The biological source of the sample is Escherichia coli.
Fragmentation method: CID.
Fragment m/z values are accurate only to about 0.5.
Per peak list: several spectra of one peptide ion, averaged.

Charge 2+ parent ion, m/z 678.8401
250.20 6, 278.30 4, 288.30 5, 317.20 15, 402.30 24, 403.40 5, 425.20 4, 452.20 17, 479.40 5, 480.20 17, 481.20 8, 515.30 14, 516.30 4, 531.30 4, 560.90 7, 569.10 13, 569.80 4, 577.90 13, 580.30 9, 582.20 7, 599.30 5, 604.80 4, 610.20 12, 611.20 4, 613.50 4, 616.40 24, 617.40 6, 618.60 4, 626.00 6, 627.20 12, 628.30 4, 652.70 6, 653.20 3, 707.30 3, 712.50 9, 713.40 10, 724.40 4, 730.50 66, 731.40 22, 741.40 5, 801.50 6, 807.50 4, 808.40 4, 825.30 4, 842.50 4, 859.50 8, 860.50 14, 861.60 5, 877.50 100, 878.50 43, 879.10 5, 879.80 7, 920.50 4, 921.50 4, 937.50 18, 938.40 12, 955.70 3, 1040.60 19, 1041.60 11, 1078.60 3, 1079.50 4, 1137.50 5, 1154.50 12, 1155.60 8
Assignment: MANYFNTLNLR [secure, 99%]
Modifications: none
Elemental formula: C60H93N17O17S
Monoisotopic mass: 1355.6656 Da
Protein's organism: Escherichia coli
Peak identities: 288.30 -> y(2), 317.20 -> b(3), 402.30 -> y(3), 403.40 -> y(3) iso1, 452.20 -> a(4), 480.20 -> b(4), 515.30 -> y(4), 516.30 -> y(4) iso1, 577.90 -> y(9)++, 610.20 -> b(5)-NH3, 611.20 -> b(5)-NH3 iso1, 613.50 -> y(10)++, 616.40 -> y(5), 617.40 -> y(5) iso1, 627.20 -> b(5), 628.30 -> b(5) iso1, 712.50 -> y(6)-H2O, 713.40 -> y(6)-NH3, 730.50 -> y(6), 731.40 -> y(6) iso1, 741.40 -> b(6), 825.30 -> b(7)-NH3, 842.50 -> b(7), 859.50 -> y(7)-H2O, 860.50 -> y(7)-NH3, 861.60 -> y(7)-NH3 iso1, 877.50 -> y(7), 878.50 -> y(7) iso1, 937.50 -> b(8)-H2O, 1040.60 -> y(8), 1041.60 -> y(8) iso1, 1137.50 -> y(9)-NH3, 1154.50 -> y(9) or a(10)